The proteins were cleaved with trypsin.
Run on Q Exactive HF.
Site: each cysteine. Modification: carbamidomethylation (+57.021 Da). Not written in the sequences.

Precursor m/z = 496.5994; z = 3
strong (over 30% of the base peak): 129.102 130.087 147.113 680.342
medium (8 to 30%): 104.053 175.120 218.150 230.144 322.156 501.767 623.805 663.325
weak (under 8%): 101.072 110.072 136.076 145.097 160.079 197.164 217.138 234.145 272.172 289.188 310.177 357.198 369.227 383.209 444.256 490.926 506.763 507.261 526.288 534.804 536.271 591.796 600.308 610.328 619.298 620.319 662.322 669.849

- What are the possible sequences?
  KLEDDRNSLQAAK
Match confidence: 99%

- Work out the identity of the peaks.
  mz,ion
101.072,imm(Q)
129.102,y1-18
130.087,y1-17
145.097,y3^2
147.113,y1
218.150,y2
289.188,y3
357.198,y7-18^2
444.256,y8^2
490.926,precursor-17^3
501.767,y9^2
536.271,b9^2
591.796,b10-17^2
600.308,b10^2
623.805,y11^2
680.342,y12^2